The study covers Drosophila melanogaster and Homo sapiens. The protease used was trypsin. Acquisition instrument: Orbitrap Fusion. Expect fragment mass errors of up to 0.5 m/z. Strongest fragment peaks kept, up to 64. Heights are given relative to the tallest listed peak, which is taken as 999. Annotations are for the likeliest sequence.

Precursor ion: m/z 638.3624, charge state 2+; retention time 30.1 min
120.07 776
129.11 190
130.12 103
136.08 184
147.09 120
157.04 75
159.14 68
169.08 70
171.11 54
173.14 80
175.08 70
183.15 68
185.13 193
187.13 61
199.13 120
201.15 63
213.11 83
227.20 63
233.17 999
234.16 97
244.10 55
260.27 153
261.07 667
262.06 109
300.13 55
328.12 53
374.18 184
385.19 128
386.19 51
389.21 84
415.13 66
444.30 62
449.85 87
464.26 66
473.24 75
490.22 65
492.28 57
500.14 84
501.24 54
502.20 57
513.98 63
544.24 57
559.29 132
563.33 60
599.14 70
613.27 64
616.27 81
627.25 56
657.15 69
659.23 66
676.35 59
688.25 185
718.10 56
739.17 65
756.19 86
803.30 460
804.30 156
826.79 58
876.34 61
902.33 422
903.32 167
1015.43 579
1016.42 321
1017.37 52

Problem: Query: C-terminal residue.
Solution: It is lysine (K).

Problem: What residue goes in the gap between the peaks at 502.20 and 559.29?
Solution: The spacing of 57.09 matches glycine (G), whose residue mass is 57.02.

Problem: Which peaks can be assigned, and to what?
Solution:
- y1-18, 129.11
- y1, 147.09
- a2, 233.17
- y2, 260.27
- b2, 261.07
- b3, 374.18
- y3, 389.21
- b4, 473.24
- y4, 502.20
- y5, 559.29
- y6, 688.25
- b7-18, 756.19
- y7, 803.30
- y7 iso1, 804.30
- y8, 902.33
- y8 iso1, 903.32
- y9, 1015.43

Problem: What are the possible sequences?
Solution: FLLVDEGLELK (prob. 99%)

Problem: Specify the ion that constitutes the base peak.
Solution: m/z 233.17 is due to a2, that is, the first 2 residues (FL), charge 1+, minus CO.

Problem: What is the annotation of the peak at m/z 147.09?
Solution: m/z 147.09 = y1; the last residue (K), charge 1+.

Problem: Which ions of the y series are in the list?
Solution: y1, y2, y3, y4, y5, y6, y7, y8 and y9.